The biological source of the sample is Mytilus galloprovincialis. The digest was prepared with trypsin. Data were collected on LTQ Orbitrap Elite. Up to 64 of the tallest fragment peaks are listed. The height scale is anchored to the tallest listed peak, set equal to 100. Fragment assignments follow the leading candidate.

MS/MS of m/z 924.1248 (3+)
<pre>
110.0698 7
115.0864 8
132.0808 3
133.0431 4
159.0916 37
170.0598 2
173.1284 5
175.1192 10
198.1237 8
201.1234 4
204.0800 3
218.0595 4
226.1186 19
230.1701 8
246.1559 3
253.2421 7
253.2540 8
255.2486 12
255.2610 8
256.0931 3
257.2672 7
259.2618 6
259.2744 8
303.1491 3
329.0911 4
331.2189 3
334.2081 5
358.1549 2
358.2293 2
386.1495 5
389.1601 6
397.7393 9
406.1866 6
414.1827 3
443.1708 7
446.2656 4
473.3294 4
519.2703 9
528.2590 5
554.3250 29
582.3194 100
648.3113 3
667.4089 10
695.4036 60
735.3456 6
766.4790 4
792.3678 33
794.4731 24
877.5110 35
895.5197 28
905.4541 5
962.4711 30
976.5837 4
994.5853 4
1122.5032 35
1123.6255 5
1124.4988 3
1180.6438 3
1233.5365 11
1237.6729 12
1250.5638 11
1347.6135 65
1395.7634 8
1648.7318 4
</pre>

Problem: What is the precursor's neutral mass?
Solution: Computed: 2769.353 Da. Method: (m/z − 1.00728) × 3.

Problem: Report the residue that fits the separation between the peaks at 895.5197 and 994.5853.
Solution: Difference 99.0656, in line with valine (V) (residue mass 99.0684).

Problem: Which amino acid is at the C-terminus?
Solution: Arginine, written R.

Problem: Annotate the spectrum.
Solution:
* 175.1192 = y1 +R
* 246.1559 = y2 +A
* 406.1866 = y3 +C(+57.02)
* 519.2703 = y4 +I
* 648.3113 = y5 +E
* 735.3456 = y6 +S
* 792.3678 = y7 +G
* 905.4541 = y8 +I
* 962.4711 = y9 +G
* 1122.5032 = y10 +C(+57.02)
* 1250.5638 = y11 +Q
* 1347.6135 = y12 +P
* 331.2189 = b1 +(+229.16)-T
* 582.3194 = b3 +NH
* 695.4036 = b4 +L
* 794.4731 = b5 +V
* 397.7393 = b5++
* 895.5197 = b6 +T
* 994.5853 = b7 +V
* 1123.6255 = b8 +E
* 1180.6438 = b9 +G
* 1237.6729 = b10 +G
* 389.1601 = y3-NH3
* 1233.5365 = y11-NH3
* 877.5110 = b6-H2O
* 976.5837 = b7-H2O
* 554.3250 = a3
* 667.4089 = a4
* 766.4790 = a5
* 173.1284 = int(VT-CO)
* 198.1237 = int(PQ-CO)
* 201.1234 = int(VT)
* 218.0595 = int(C(+57.02)G)
* 226.1186 = int(PQ)
* 386.1495 = int(PQC(+57.02))
* 443.1708 = int(PQC(+57.02)G)
* 110.0698 = immonium H
* 133.0431 = immonium C(cam)
* 159.0916 = immonium W
* 230.1701 = cleaved tag

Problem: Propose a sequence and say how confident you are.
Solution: {"(+229.16)-TNHLVTVEGGWPQC(+57.02)GIGSEIC(+57.02)AR": "very high, 99%"}

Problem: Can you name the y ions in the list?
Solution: y1, y2, y3, y4, y5, y6, y7, y8, y9, y10, y11 and y12.

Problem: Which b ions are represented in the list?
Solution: b1, b3, b4, b5, b6, b7, b8, b9 and b10.

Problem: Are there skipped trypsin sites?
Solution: It has none.

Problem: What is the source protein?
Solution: Pyruvate dehydrogenase E1 component subunit beta (MGAL_10B004524, A0A8B6FHZ6), residues 288 to 310.